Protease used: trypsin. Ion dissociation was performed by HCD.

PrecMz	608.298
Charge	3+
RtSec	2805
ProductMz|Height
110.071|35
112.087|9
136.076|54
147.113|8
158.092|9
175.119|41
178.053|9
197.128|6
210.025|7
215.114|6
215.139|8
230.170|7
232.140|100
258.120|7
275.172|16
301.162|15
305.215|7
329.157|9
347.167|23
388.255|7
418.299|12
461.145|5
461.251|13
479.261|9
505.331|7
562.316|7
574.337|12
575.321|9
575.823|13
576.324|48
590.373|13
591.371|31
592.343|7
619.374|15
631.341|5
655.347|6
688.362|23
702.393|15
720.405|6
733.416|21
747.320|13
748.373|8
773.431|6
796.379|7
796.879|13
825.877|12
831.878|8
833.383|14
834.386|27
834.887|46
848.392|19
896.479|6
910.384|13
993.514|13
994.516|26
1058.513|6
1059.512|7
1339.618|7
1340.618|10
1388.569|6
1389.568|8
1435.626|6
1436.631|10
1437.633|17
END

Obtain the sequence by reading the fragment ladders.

In neutral form, the 3+ precursor at m/z 608.298 has a mass of 1821.872 Da.

y ladder, starting at 19.018 for water plus a proton, read from the C-terminus:
y1 175.119: +156.101 = R
y2 232.140: +57.021 = G
y3 347.167: +115.027 = D
Between the last y ion and the whole peptide (MH+): 1475.71 = an unassigned stretch

b ladder, starting at 1.007 for a proton, read from the N-terminus:
b1 418.299: +417.292 = L/I with the terminal +304.21
b2 505.331: +87.032 = S
b3 619.374: +114.043 = N
b4 733.416: +114.042 = N
b5 896.479: +163.063 = Y

The complement of y 347.167 lies 580.24 from b 896.479: an unassigned stretch

Reading, N- to C-terminus: (tmtpro)-LSNNY<580.24>DGR (unresolved stretches are given as masses). Any L could be I.

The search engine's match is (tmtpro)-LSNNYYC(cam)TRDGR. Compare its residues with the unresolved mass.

The gap of 580.24 is YC(cam)TR, calculated 580.243.
The whole peptide comes to 1821.875 Da, against 1821.872 measured.

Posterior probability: 0.99
Peak assignments:
112.087 → imm(R-NH3)
136.076 → imm(Y)
158.092 → y1-NH3
175.119 → y1
215.114 → y2-NH3
232.140 → y2
305.215 → whole tag
329.157 → y3-H2O
347.167 → y3
418.299 → b1
505.331 → b2
619.374 → b3
733.416 → b4
747.320 → y6-NH3
796.379 → b10²⁺
796.879 → b10²⁺ M+1
896.479 → b5
910.384 → y7-NH3
1388.569 → y11-NH3
1389.568 → y11-NH3 M+1